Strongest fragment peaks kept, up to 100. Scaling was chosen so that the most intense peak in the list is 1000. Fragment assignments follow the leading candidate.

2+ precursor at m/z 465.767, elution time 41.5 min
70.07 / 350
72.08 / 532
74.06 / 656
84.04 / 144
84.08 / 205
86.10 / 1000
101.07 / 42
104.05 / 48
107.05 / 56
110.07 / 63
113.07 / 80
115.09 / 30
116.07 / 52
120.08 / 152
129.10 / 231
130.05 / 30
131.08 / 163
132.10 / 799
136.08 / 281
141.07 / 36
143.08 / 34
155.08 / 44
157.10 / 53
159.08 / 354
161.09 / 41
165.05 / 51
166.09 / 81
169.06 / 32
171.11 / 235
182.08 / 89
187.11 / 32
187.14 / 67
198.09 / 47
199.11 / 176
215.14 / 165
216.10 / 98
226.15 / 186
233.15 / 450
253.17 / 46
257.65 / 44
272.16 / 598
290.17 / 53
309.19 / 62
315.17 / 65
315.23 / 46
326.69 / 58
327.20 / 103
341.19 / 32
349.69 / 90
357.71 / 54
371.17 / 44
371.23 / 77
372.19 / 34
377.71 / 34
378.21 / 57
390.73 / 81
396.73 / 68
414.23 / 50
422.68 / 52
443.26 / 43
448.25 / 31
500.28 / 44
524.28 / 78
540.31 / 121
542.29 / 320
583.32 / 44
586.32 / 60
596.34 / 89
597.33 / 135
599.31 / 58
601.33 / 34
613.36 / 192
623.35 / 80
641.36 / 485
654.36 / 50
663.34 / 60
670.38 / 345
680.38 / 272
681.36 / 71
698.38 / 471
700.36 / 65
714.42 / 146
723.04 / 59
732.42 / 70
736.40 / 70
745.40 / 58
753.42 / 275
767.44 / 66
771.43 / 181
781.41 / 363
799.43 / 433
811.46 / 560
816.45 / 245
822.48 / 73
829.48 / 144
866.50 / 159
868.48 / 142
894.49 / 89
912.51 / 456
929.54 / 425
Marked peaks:
132.10	y1
233.15	y2
290.17	y3
732.42	y7
829.48	y8
199.11	b2
327.20	b3
414.23	b4
542.29	b5
641.36	b6
698.38	b7
349.69	b7^2+
799.43	b8
215.14	y2-18
272.16	y3-18
371.23	y4-18
586.32	y6-18
714.42	y7-18
357.71	y7-18^2+
811.46	y8-18
309.19	b3-18
524.28	b5-18
623.35	b6-18
680.38	b7-18
681.36	b7-17
781.41	b8-18
74.06	a1
171.11	a2
613.36	a6
670.38	a7
129.10	internal VG-28
131.08	internal GT-28
141.07	internal GT-18
157.10	internal VG
159.08	internal GT
198.09	internal SQ-18
216.10	internal SQ
226.15	internal PK
315.17	internal SQV
372.19	internal SQVG
443.26	internal KSQV
540.31	internal PKSQV
597.33	internal PKSQVG
70.07	imm(P)
72.08	imm(V)
84.04	imm(Q-17)
84.08	imm(K-17)
86.10	imm(L/I)
101.07	imm(Q)
Candidate: TPKSQVGTL
Posterior probability: 0.99
Alternatives: n/a
Elemental formula: C40H71N11O14 | Calculated monoisotopic mass: 929.5182 Da | Precursor neutral mass: 929.519 Da

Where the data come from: Organism: Homo sapiens. Experimental condition: extract: MHC class I immunoprecipitated peptides. Data were acquired on peptides that had not been treated with a protease. Measured on orbitrap.